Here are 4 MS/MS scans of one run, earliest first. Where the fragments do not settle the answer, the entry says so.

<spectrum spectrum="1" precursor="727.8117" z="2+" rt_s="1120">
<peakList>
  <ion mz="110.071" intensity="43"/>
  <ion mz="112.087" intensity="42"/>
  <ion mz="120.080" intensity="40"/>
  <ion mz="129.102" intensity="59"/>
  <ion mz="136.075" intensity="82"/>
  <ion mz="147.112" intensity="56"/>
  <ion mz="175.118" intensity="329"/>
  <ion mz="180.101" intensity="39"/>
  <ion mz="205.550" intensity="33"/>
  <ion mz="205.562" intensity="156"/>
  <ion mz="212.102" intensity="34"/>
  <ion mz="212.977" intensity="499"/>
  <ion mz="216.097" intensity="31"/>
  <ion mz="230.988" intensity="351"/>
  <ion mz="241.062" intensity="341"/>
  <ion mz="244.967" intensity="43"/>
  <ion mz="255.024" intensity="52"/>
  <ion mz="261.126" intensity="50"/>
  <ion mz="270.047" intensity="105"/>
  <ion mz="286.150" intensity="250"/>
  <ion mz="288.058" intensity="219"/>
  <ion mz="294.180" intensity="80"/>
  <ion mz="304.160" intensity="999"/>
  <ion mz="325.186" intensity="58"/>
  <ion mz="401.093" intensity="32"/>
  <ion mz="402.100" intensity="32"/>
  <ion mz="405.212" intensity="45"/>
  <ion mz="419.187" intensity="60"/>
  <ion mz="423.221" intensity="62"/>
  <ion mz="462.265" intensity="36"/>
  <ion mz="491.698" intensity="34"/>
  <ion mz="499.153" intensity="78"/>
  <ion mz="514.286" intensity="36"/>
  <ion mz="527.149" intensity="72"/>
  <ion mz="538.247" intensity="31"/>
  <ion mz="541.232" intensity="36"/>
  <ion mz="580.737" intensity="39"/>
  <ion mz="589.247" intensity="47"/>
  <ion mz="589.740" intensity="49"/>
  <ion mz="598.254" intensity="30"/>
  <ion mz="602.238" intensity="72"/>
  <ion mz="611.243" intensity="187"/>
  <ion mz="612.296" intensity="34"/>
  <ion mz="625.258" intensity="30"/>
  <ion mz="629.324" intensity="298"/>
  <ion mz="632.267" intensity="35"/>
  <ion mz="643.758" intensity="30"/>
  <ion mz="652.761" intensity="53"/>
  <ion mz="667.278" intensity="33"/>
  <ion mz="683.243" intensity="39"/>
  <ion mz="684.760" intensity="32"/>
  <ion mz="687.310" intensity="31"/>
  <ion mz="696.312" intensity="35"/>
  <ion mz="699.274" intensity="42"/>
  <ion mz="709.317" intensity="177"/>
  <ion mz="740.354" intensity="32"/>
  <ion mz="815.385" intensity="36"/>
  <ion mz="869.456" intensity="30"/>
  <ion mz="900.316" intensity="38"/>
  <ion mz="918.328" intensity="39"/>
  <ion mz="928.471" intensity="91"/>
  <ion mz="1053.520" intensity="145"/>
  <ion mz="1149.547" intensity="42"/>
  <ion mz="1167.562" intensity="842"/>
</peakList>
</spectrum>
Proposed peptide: unidentified
Precursor neutral mass: 1453.609 Da

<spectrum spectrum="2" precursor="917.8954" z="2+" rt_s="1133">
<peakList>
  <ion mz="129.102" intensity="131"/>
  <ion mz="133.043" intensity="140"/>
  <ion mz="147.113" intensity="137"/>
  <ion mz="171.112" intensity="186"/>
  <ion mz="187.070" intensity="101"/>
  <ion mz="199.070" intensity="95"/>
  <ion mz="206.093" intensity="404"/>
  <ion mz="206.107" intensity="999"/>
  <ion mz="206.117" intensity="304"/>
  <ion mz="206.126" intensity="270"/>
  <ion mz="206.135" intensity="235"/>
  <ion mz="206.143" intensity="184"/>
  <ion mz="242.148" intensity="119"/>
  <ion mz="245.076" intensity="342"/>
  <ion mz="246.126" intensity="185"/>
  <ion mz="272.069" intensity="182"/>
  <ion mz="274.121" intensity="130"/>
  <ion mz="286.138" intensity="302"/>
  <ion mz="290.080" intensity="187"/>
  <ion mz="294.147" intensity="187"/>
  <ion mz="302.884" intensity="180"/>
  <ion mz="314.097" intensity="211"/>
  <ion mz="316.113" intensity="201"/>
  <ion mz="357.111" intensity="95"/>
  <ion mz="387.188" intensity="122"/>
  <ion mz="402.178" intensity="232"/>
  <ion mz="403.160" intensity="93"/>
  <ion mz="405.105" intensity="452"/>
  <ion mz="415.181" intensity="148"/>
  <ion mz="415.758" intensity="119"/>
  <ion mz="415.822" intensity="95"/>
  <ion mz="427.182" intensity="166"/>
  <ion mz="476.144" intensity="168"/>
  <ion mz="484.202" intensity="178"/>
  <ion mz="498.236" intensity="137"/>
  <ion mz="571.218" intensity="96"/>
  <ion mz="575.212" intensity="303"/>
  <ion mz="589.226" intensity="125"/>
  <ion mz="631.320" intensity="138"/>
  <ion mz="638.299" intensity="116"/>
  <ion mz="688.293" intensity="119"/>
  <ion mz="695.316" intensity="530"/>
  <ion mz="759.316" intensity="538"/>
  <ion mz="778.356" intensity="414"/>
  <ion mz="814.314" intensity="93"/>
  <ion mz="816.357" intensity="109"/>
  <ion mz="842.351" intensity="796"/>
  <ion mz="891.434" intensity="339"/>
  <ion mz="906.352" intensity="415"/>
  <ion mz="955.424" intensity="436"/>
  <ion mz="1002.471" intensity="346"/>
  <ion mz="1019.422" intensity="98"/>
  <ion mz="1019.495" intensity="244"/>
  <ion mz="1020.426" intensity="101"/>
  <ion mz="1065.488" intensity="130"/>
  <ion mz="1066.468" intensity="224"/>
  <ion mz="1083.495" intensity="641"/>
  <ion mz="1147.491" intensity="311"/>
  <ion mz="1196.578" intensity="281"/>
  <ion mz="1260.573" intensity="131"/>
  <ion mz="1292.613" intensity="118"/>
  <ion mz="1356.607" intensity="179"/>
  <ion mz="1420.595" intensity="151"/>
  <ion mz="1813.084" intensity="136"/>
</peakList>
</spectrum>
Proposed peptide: VADEC[+57.0215]IQIM[+31.9898]GGMGFM[+15.9949]K
Conf.: 0.45
Could also be: VADEC[+57.0215]IQIMGGM[+31.9898]GFM[+15.9949]K [0.40]
These differ only in where the modification sits.
Species: Mus musculus; Precursor neutral mass: 1833.776 Da
Labelled peaks, taking the likeliest candidate: y1 at 147.113, y2 at 294.147, y4 at 498.236, y8 at 906.352, y10 at 1147.491, y11 at 1260.573, y12 at 1420.595, b2 at 171.112, b3 at 286.138, b4 at 415.181, b5 at 575.212, b6 at 688.293, b7 at 816.357, y1-H2O at 129.102, y8-CH4SO at 842.351, y10-CH4SO at 1083.495, y11-CH4SO at 1196.578, y12-CH4SO at 1356.607, a4 at 387.188, Imm-C(cam) at 133.043

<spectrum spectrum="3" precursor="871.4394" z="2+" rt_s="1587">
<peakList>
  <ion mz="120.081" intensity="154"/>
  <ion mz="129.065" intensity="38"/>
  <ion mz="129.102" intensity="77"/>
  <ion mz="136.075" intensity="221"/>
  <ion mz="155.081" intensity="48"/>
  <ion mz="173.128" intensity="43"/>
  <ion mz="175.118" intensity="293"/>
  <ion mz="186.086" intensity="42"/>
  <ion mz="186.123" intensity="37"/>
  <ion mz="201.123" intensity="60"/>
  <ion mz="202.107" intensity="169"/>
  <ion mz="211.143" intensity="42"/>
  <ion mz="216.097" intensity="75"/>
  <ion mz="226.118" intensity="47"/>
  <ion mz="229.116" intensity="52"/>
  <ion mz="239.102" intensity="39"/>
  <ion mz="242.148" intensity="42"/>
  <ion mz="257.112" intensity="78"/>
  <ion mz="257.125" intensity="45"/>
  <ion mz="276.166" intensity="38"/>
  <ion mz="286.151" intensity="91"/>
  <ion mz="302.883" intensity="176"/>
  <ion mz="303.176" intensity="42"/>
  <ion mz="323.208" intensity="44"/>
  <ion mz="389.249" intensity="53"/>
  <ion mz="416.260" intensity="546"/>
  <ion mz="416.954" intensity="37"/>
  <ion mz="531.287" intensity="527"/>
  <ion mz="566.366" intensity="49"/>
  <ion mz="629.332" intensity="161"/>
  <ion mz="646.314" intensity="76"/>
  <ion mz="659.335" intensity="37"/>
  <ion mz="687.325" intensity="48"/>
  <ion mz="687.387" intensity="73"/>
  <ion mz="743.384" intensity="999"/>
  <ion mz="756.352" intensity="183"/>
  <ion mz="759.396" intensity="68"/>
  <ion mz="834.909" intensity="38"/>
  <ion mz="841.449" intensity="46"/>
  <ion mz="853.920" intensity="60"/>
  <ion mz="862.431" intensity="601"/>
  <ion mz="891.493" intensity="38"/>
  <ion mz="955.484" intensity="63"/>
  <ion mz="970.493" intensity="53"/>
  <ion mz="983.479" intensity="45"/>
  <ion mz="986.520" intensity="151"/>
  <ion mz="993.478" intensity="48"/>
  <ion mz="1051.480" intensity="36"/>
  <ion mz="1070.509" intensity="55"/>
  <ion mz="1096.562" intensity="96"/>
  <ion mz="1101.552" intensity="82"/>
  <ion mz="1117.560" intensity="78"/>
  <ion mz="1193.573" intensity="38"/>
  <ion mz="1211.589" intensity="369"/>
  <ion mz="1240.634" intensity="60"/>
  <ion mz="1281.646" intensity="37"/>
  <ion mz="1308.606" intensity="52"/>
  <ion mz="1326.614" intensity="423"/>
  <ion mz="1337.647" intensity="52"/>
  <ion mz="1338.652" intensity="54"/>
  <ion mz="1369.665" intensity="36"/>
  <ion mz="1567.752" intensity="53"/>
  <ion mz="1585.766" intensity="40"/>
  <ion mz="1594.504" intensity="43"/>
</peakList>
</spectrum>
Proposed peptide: [+42.0106]-VDVERDNLIDDLQR
Conf.: 0.80
Could also be: anything else [0.20]
Precursor neutral mass: 1740.864 Da
Labelled peaks: y1 at 175.118, y2 at 303.176, y3 at 416.260, y4 at 531.287, y5 at 646.314, y6 at 759.396, y8 at 986.520, y9 at 1101.552, y10(2+) at 629.332, y12(2+) at 743.384, b2 at 257.112, b6 at 756.352, b8 at 983.479, b9 at 1096.562, b10 at 1211.589, b11 at 1326.614, b13 at 1567.752, y2-NH3 at 286.151, y10-NH3 at 1240.634, y11-NH3 at 1369.665, b2-H2O at 239.102, b10-H2O at 1193.573, b11-H2O at 1308.606, a2 at 229.116, a8 at 955.484, prec-H2O(2+) at 862.431, LQ internal at 242.148

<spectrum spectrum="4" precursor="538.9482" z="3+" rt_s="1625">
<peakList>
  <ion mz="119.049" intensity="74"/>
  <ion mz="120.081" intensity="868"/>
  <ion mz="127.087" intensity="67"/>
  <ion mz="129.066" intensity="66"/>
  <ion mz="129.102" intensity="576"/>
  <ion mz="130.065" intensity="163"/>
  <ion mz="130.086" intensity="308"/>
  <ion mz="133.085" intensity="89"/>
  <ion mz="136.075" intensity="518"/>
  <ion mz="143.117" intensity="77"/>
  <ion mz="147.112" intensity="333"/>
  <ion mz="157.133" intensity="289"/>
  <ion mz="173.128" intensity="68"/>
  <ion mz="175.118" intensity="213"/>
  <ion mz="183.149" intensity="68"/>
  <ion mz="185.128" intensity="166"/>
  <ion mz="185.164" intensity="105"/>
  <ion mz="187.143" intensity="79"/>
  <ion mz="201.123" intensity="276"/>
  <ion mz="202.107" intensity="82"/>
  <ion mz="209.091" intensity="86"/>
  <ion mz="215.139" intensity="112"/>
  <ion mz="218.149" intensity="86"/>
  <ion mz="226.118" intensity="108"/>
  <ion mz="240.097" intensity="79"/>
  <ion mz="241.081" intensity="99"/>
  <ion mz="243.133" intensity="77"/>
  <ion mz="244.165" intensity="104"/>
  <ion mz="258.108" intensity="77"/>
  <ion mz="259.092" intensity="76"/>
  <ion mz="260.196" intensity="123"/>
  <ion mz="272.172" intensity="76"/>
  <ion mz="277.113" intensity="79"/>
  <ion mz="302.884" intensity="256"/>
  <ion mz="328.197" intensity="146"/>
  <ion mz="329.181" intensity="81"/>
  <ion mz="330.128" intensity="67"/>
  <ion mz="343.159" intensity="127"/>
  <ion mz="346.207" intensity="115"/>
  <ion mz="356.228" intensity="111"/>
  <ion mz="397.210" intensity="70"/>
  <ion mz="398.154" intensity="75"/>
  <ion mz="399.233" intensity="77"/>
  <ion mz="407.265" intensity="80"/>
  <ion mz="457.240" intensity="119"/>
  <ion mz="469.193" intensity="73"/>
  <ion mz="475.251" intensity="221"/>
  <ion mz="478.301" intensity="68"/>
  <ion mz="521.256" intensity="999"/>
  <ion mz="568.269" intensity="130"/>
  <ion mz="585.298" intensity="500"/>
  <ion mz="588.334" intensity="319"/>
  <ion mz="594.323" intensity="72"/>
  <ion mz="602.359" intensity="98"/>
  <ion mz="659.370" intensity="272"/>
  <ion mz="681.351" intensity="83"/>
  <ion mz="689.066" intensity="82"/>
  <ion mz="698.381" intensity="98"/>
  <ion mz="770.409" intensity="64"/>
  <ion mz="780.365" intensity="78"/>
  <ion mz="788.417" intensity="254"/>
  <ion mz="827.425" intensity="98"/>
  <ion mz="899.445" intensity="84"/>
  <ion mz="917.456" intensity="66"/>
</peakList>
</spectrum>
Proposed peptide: NKLNDLEEALQ[+0.9840]QAK
Conf.: 0.98
Molecular formula: C68H115N19O26; Monoisotopic mass: 1613.8261 Da; Precursor error: -2.0 ppm; Species: Homo sapiens; Precursor neutral mass: 1613.823 Da
Labelled peaks: y1 at 147.112, y2 at 218.149, y3 at 346.207, y4 at 475.251, y5 at 588.334, y6 at 659.370, y7 at 788.417, y8 at 917.456, b3 at 356.228, b5 at 585.298, b6 at 698.381, b7 at 827.425, y1-H2O at 129.102, y1-NH3 at 130.086, y2-NH3 at 201.123, y3-H2O at 328.197, y3-NH3 at 329.181, y4-H2O at 457.240, y7-H2O at 770.409, y8-H2O at 899.445, b2-NH3 at 226.118, b5-NH3 at 568.269, b6-NH3 at 681.351, EEA internal at 330.128, LND internal at 343.159

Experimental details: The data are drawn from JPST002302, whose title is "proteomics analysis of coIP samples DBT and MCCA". Sample from Mus musculus. Experimental condition: genotype: wild type; treatment: anti-MCCA antibody pull-down. The peptides result from digestion with trypsin. Instrument: Q Exactive (fragmentation by HCD).